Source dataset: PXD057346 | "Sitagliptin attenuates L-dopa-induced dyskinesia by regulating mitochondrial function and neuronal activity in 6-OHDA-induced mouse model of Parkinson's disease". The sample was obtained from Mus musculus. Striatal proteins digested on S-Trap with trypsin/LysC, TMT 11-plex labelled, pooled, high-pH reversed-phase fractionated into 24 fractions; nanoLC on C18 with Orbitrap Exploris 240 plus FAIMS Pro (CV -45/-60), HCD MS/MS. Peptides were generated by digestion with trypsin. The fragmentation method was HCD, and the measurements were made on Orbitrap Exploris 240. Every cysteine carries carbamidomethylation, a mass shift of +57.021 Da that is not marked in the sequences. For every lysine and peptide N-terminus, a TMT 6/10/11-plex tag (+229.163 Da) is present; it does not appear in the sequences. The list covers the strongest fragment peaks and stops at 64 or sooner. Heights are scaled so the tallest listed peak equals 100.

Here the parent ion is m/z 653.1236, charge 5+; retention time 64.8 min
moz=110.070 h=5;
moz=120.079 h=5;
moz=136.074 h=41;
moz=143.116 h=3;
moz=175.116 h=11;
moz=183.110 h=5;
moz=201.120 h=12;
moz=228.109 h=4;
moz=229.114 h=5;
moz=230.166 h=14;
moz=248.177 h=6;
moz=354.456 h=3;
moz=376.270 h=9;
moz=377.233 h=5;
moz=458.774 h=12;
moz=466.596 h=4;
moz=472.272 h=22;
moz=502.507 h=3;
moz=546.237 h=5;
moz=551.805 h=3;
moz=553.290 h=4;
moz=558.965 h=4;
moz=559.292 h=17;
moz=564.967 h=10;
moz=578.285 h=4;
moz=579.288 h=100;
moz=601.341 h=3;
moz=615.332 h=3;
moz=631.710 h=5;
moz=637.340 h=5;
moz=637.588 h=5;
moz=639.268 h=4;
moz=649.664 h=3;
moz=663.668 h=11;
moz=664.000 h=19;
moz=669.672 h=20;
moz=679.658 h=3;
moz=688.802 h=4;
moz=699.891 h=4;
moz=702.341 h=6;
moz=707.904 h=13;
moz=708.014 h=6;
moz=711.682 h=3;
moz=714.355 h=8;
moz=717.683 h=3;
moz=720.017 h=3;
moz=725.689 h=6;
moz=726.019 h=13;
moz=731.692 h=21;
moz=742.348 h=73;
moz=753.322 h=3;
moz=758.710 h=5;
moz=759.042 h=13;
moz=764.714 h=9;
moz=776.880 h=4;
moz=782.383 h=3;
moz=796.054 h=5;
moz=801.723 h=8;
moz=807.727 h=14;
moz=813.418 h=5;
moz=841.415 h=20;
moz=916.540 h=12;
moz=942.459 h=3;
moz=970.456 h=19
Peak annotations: 175.116 -> y1, 559.292 -> y4, 916.540 -> y5, 458.774 -> y5^2, 551.805 -> y7^2, 707.904 -> y9^2, 472.272 -> y9^3, 564.967 -> y11^3, 669.672 -> y14^3, 708.014 -> y15^3, 731.692 -> y16^3, 764.714 -> y17^3, 807.727 -> y18^3, 377.233 -> b1, 579.288 -> b3, 742.348 -> b4, 841.415 -> b5, 970.456 -> b6, 714.355 -> a4, 813.418 -> a5, 942.459 -> a6, 201.120 -> int VE-CO, 229.114 -> int VE, 120.079 -> Imm-F, 136.074 -> Imm-Y, 230.166 -> intact tag
What it could be:
- FSDYVEVADAQDYDRRADKPWTR, high
Cleavages seen: 14 of 22
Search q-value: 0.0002
Organism: Mus musculus
Residues whose order the peaks leave open: S2-D3, A10-D12, Y13-D14, A17-D18, P20-T22